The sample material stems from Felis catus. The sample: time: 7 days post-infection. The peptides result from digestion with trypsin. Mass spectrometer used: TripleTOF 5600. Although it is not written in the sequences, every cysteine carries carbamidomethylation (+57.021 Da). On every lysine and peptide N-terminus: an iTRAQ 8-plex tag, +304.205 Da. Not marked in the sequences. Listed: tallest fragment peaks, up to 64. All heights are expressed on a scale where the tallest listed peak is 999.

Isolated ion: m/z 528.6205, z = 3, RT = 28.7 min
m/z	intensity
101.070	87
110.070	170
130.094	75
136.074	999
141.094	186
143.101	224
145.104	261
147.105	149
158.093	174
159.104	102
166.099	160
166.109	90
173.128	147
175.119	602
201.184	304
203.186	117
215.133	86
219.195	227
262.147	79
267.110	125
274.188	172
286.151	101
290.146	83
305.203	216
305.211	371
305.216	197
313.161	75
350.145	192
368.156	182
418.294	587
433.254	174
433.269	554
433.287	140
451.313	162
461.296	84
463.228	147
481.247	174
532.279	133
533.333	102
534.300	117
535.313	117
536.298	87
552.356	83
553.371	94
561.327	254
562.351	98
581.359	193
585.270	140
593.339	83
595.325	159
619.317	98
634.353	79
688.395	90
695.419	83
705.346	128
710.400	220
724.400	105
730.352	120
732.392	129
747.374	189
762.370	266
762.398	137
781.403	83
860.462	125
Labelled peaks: y1 +R (175.119) | y2 +D (290.146) | y4 +IE (532.279) | y5 +S (619.317) | y6 +Q (747.374) | y7 +L (860.462) | b1 +Q (433.269) | b2 +Q (561.327) | b3 +Y (724.400) | y1-NH3 (158.093) | y6-NH3 (730.352) | a2 (533.333) | imm(Q) (101.070) | imm(Y) (136.074) | cleaved tag (305.216)
Likeliest peptide: QQYLQSIEDR (prob. 90%)
Calculated mass: 1582.8258 Da
Error: +8.8 ppm
Intensity explained: 33%
Bonds covered: 8 of 9
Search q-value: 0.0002
Taxon: Felis catus